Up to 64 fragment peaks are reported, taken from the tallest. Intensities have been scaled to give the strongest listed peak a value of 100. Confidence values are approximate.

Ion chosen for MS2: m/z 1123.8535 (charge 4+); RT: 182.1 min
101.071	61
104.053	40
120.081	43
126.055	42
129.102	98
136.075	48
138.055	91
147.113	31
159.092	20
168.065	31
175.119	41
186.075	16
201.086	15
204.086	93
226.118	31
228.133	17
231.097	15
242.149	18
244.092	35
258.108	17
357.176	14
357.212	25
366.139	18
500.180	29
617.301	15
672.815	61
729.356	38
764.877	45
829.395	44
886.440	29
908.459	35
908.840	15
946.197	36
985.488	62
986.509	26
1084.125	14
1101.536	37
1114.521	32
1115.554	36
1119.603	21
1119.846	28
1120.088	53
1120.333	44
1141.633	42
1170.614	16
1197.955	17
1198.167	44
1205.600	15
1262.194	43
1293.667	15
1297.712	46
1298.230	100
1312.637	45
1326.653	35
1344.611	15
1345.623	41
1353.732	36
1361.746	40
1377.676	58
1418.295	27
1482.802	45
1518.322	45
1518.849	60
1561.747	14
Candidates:
1) KLDGETTDLQDQIAELQAQIDELKLQLAKKEEELQGALAR (probable)
PTMs: none
Molecular formula: C193H327N53O69
Theoretical neutral mass: 4491.3708 Da
Bond coverage: 15 of 39
From protein: Myosin-10 (MYH10, P35580)
Measured neutral mass: 4491.385 Da
Peak assignments: {"101.071": "Q immonium", "175.119": "y1", "242.149": "GAL internal", "357.176": "DLQ internal", "357.212": "b3", "672.815": "b12(2+)", "729.356": "b13(2+)", "764.877": "b14(2+)", "829.395": "b15(2+)", "985.488": "b18(2+)", "986.509": "y9", "1084.125": "y19(2+)", "1101.536": "b10", "1115.554": "y10", "1119.603": "p-NH3(4+)", "1119.846": "p-NH3(4+) isotope", "1120.088": "p-NH3(4+) 2nd isotope", "1120.333": "p-NH3(4+) 3rd isotope", "1141.633": "y20(2+)", "1198.167": "y21(2+)", "1262.194": "y22(2+)", "1297.712": "y23(2+)", "1344.611": "b12", "1353.732": "y12-H2O", "1361.746": "y24(2+)", "1418.295": "y25(2+)", "1482.802": "y26(2+)", "1518.322": "y27(2+)"}

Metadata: The sample is from Homo sapiens. Protease: trypsin. The method of fragmentation was HCD.